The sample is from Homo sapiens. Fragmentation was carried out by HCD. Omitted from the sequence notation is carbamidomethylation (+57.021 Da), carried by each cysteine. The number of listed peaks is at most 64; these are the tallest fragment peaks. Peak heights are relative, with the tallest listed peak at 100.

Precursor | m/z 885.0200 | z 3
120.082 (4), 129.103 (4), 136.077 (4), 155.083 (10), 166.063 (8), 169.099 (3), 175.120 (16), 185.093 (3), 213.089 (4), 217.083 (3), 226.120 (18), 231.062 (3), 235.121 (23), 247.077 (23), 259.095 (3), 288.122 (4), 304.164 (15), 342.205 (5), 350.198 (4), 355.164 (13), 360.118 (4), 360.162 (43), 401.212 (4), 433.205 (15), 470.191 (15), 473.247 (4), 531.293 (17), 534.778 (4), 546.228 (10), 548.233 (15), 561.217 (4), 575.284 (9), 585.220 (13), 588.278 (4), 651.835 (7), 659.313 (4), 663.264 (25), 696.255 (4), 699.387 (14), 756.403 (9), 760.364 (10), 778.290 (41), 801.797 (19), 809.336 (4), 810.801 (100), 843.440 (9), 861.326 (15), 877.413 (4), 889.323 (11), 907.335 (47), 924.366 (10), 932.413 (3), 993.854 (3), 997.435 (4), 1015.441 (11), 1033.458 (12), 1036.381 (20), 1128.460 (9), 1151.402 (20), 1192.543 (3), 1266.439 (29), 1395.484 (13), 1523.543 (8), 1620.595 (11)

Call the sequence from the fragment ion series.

Given a precursor m/z of 885.0200 and a charge of 3+, the neutral mass equals 2652.038 Da.

y ions, from the C-terminus, starting at water plus a proton (19.018):
y1 175.120: +156.102 = R
y2 304.164: +129.044 = E
y3 433.205: +129.041 = E
y4 548.233: +115.028 = D
y5 663.264: +115.031 = D
y6 778.290: +115.026 = D
y7 907.335: +129.045 = E
y8 1036.381: +129.046 = E
y9 1151.402: +115.021 = D
y10 1266.439: +115.037 = D
y11 1395.484: +129.045 = E
y ion 1523.543: +128.059 = a mass that would fit Q, or A + G
y ion 1620.595: +97.052 = P
What remains between the final y ion and the whole peptide (MH+)? 1032.45 = an open gap

b series, N-terminal residue first, counted from a proton (1.007):
b2 247.077: +246.070 = a mass that would fit D + M
b3 360.162: +113.085 = L/I
b4 473.247: +113.085 = L/I
b5 588.278: +115.031 = D
b6 659.313: +71.035 = A
b7 760.364: +101.051 = T
b9 932.413: +172.049 = a mass that would fit D + G
b10 1033.458: +101.045 = T

These singly charged ions give only part of the sequence: [246.070]LLDAT[172.049]TP[128.059]EDDEEDDDEER. Any L could be I.

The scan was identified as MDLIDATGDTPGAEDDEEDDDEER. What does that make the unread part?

MD accounts for the 246.070 gap (calc. 246.067).
GD accounts for the 172.049 gap (calc. 172.048).
GA accounts for the 128.059 gap (calc. 128.059).
Whole peptide: calculated 2652.014 Da, measured 2652.038.

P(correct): 0.99
Ion assignments:
| m/z | ion |
|---|---|
| 810.801 | y14²⁺ |
| 907.335 | y7 |
| 360.162 | b3 |
| 778.290 | y6 |
| 1266.439 | y10 |
| 663.264 | y5 |
| 247.077 | b2 |
| 1036.381 | y8 |
| 1151.402 | y9 |
| 801.797 | y14-H2O²⁺ |
| 226.120 | internal-PGA |
| 175.120 | y1 |
| 548.233 | y4 |
| 304.164 | y2 |
| 433.205 | y3 |
| 861.326 | y15²⁺ |
| 470.191 | internal-PGAED |
| 1395.484 | y11 |
| 355.164 | internal-PGAE |
| 585.220 | internal-PGAEDD |
| 1033.458 | b10 |
| 1620.595 | y14 |
| 1015.441 | b10-H2O |
| 889.323 | y7-H2O |
| 155.083 | internal-PG |
| 760.364 | b7 |
| 1523.543 | y13 |
| 342.205 | internal-DLI |
| 588.278 | b5 |
| 659.313 | b6 |
| 288.122 | internal-DAT |
| 473.247 | b4 |
| 217.083 | internal-DT |
| 932.413 | b9 |
| 259.095 | internal-EE |
| 231.062 | internal-DD |